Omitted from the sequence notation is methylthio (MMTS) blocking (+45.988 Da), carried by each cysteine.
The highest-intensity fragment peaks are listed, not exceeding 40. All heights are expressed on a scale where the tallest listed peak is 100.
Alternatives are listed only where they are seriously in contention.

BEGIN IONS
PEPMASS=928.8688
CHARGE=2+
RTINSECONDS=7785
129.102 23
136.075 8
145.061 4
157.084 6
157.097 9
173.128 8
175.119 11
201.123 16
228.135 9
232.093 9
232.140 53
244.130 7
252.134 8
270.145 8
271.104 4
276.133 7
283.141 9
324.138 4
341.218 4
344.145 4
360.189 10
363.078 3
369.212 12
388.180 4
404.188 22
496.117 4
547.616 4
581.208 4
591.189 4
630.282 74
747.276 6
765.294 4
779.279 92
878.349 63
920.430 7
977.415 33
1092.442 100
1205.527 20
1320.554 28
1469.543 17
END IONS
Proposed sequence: GVSGSCN(deam)IDVVCPEGDGR
Confidence in the match: 99%
Modified residues: deamidation on N7
Calculated mass: 1855.7209 Da
Precursor mass error: +1.2 ppm
Cleavages seen: 13 of 17
Observed mass: 1855.723 Da
Annotated peaks: 129.102 [a2] | 145.061 [int SG] | 157.097 [b2] | 175.119 [y1] | 232.093 [int SGS] | 232.140 [y2] | 244.130 [b3] | 283.141 [b4-H2O] | 344.145 [int N(deam)ID] | 360.189 [a5] | 388.180 [b5] | 404.188 [y4] | 630.282 [y6] | 747.276 [b8-H2O] | 765.294 [b8] | 779.279 [y7] | 878.349 [y8] | 977.415 [y9] | 1092.442 [y10] | 1205.527 [y11] | 1320.554 [y12] | 1469.543 [y13]

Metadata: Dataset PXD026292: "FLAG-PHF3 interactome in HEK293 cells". Sample origin: Homo sapiens. Conditions of this sample: strain: HEK293T; material: cells (anti-FLAG immunoprecipitate); time: 48 h after transfection; extract: glycine eluate, trypsin digest. The sample was digested using trypsin. Peptides were fragmented with HCD and the spectra were recorded on Q Exactive.